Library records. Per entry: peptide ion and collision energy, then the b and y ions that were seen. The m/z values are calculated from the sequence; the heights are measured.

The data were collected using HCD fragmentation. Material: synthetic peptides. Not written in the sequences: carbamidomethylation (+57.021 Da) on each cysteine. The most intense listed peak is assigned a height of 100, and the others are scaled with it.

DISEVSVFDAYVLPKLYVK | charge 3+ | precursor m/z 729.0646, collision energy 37
147.113  38.3 (y1)
229.118  76.2 (b2)
246.181  7.8 (y2)
316.150  53.4 (b3)
374.242  7.5 (y6²⁺)
409.245  21.8 (y3)
747.476  100.0 (y6)
860.560  45.6 (y7)
959.629  34.4 (y8)
1122.692  25.3 (y9)
1193.729  11.5 (y10)
1308.756  22.4 (y11)
1455.825  23.1 (y12)

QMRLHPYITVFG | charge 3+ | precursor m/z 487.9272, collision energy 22
223.108  85.4 (y2)
322.176  0.6 (y3)
463.737  17.6 (b7²⁺)
520.279  34.1 (b8²⁺)
570.803  100.0 (b9²⁺)
620.337  87.1 (b10²⁺)
666.350  18.7 (b5)
667.358  4.6 (y11²⁺)
693.871  11.0 (b11²⁺)
926.466  2.1 (b7)

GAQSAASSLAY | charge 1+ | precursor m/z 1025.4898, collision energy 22
253.118  0.8 (y2)
257.124  2.4 (b3)
344.156  3.3 (b4)
366.202  0.8 (y3)
415.194  12.8 (b5)
453.234  1.1 (y4)
486.231  37.6 (b6)
540.266  5.5 (y5)
573.263  32.2 (b7)
611.304  12.0 (y6)
660.295  27.1 (b8)
682.341  4.9 (y7)
769.373  5.4 (y8)
773.379  62.6 (b9)
844.416  100.0 (b10)
897.431  4.2 (y9)

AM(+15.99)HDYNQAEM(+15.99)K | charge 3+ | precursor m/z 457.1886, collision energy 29
147.113  23.1 (y1)
294.148  40.9 (y2)
374.640  46.1 (b6²⁺)
423.191  26.8 (y3)
438.669  15.6 (b7²⁺)
471.166  50.7 (b4)
494.228  100.0 (y4)
622.286  42.8 (y5)
634.229  68.6 (b5)

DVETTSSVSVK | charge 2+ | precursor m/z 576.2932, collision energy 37
147.113  31.0 (y1)
215.103  100.0 (b2)
246.181  16.8 (y2)
333.213  77.1 (y3)
344.145  15.4 (b3)
354.200  1.4 (y7²⁺)
432.282  22.3 (y4)
445.193  2.7 (b4)
519.314  31.3 (y5)
606.346  45.8 (y6)
707.393  42.3 (y7)
808.441  45.7 (y8)
937.484  42.5 (y9)

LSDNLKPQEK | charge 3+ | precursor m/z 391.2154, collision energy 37
147.113  33.7 (y1)
201.123  9.6 (b2)
276.155  8.7 (y2)
404.214  6.6 (y3)
428.748  8.3 (y7²⁺)
430.193  7.1 (b4)
501.267  100.0 (y4)
629.362  24.5 (y5)
856.489  6.4 (y7)

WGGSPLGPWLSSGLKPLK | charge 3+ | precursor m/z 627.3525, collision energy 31
147.113  20.9 (y1)
244.108  19.0 (b2)
260.197  5.4 (y2)
301.130  10.6 (b3)
357.250  54.5 (y3)
371.745  7.6 (y7²⁺)
388.162  17.1 (b4)
415.261  11.3 (y8²⁺)
471.803  7.9 (y9²⁺)
485.345  10.4 (y4)
598.298  4.4 (b6)
598.429  3.0 (y5)
613.369  28.6 (y11²⁺)
641.880  47.2 (y12²⁺)
655.320  7.7 (b7)
655.450  13.1 (y6)
698.422  7.8 (y13²⁺)
742.482  22.1 (y7)
746.948  100.0 (y14²⁺)
790.464  12.8 (y15²⁺)
818.975  17.5 (y16²⁺)
829.514  74.8 (y8)
847.485  53.4 (y17²⁺)
938.452  8.4 (b9)
942.598  23.6 (y9)
1128.678  6.4 (y10)
1225.730  11.6 (y11)
1282.752  11.8 (y12)